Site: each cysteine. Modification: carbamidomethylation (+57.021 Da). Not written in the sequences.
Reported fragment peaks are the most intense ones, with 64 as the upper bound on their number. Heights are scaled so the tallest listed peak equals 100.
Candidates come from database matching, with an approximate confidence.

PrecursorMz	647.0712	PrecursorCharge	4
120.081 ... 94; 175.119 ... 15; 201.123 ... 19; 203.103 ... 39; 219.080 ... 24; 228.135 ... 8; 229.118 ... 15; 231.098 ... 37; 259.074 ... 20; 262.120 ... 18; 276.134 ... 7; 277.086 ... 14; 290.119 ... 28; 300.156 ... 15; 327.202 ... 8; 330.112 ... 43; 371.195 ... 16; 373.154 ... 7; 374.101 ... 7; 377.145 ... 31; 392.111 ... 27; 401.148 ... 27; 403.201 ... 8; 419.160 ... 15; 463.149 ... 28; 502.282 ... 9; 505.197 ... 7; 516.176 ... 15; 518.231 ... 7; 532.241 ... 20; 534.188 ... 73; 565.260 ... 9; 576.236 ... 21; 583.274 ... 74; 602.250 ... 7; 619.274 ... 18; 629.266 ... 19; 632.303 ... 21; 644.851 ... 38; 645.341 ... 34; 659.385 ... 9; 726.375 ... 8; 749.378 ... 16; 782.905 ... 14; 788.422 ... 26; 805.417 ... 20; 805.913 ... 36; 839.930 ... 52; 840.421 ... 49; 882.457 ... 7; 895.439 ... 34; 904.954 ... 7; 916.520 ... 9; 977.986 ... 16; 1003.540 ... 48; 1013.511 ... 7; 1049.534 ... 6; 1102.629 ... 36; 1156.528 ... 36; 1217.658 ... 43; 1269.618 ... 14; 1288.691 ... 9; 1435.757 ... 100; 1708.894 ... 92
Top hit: FNDLAAFQNEFADVSKEEQVKR (99%)
PTMs: none
Mass error: -0.0 ppm
Share of listed intensity explained: 39%
Bonds covered: 14 of 21
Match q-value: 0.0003
Observed mass: 2584.256 Da
Order not fixed by the main ion series: F1-N2, L4-A6, F7-Q8, E18-K21
Annotation: 1435.757 -> y12+ | 120.081 -> imm. F | 839.930 -> y14++ | 1003.540 -> y8+ | 1217.658 -> y10+ | 644.851 -> y11++ | 1102.629 -> y9+ | 895.439 -> y15-NH3++ | 377.145 -> b3+ | 788.422 -> y6+ | 632.303 -> b6+ | 262.120 -> b2+ | 371.195 -> DLAA internal | 175.119 -> y1+ | 300.156 -> DLA internal | 782.905 -> y13++ | 502.282 -> y8++ | 659.385 -> y5+ | 1288.691 -> y11+ | 916.520 -> y7+

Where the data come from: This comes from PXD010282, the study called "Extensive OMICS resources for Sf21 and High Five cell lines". Species listed for the study: Spodoptera frugiperda and Trichoplusia ni. Enzymatic digestion was performed using trypsin. Processing: isotope clusters collapsed and converted to charge 1; other peaks left as measured.